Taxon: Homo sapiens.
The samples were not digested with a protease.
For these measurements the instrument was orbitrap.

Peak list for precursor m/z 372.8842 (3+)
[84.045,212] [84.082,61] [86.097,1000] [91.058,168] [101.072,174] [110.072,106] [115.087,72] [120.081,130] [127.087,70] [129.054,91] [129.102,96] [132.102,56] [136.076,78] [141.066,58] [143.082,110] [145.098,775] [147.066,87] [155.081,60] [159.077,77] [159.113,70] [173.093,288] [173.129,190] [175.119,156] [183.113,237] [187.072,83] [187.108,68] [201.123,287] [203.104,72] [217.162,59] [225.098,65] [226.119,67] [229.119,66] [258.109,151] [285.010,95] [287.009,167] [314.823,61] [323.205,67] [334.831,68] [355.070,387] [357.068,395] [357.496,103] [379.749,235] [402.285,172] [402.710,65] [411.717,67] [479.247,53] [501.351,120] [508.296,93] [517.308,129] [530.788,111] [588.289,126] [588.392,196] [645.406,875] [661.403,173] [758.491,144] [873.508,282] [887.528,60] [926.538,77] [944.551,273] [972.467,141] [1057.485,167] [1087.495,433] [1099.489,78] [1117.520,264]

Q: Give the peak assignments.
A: y3 at 402.285, y4 at 501.351, y5 at 588.392, y6 at 645.406, y6^2 at 323.205, y7 at 758.491, y7^2 at 379.749, y8 at 873.508, y9 at 944.551, y10^2 at 508.296, b2 at 173.093, y1-H2O at 129.102, y9-H2O at 926.538, b2-H2O at 155.081, b3-H2O at 226.119, a2 at 145.098, int(AA-CO) at 115.087, int(AA) at 143.082, int(AD-CO) at 159.077, int(SV-CO) at 159.113, int(AD) at 187.072, int(SV) at 187.108, int(DL-CO) at 201.123, int(DL) at 229.119, int(AAD) at 258.109, immonium K-NH3 at 84.082, immonium L/I at 86.097

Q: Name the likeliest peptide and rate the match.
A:
* TAADLGSVVRK - confident

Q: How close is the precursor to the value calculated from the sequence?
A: The computed m/z is 372.8839; the error is therefore +0.8 ppm.

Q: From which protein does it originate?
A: Kinesin-like protein KIF20A (KIF20A, O95235), residues 27 to 37.